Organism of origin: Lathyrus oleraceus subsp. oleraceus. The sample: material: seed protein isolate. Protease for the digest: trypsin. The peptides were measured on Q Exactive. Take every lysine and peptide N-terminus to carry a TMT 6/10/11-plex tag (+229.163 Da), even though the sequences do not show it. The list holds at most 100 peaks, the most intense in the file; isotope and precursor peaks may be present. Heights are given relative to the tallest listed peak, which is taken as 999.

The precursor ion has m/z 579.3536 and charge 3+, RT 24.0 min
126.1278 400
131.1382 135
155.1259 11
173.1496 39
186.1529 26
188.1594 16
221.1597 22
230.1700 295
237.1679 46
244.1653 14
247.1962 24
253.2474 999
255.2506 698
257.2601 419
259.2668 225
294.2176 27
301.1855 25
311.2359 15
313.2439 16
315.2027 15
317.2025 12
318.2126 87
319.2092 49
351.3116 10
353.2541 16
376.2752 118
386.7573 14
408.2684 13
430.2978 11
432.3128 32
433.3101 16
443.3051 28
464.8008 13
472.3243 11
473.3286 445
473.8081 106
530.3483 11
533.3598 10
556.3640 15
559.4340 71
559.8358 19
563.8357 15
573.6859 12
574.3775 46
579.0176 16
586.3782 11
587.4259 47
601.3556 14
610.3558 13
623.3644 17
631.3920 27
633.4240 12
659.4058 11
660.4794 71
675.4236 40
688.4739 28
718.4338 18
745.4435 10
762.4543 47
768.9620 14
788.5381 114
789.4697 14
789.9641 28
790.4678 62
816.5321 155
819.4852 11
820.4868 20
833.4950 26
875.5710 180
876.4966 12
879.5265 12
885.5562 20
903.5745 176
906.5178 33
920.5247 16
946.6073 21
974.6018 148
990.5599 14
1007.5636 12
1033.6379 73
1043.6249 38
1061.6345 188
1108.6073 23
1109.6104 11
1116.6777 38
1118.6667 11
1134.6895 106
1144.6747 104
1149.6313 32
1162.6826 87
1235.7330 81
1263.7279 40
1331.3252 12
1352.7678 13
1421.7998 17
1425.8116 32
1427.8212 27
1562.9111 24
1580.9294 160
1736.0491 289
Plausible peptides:
- KTQSASTTPK | confident, 99%
Modifications: only the fixed ones; Bond coverage: 9 of 9; Organism: Pisum sativum
Marked peaks: reporter ion at 126.1278, reporter ion at 131.1382, intact tag at 230.1700, y2^2+ at 237.1679, b1^2+ at 294.2176, y1 at 376.2752, y2 at 473.3286, y3-18 at 556.3640, a1 at 559.4340, prec-17^3+ at 573.6859, y3 at 574.3775, b1 at 587.4259, b8-18^2+ at 623.3644, a2 at 660.4794, y4 at 675.4236, b2 at 688.4739, y5 at 762.4543, a3 at 788.5381, b3 at 816.5321, y6 at 833.4950, a4 at 875.5710, b4-18 at 885.5562, b4 at 903.5745, y7 at 920.5247, a5 at 946.6073, b5 at 974.6018, a6 at 1033.6379, b6-18 at 1043.6249, b6 at 1061.6345, a7 at 1134.6895, b7-18 at 1144.6747, y9 at 1149.6313, b7 at 1162.6826, a8 at 1235.7330, b8 at 1263.7279, prec at 1736.0491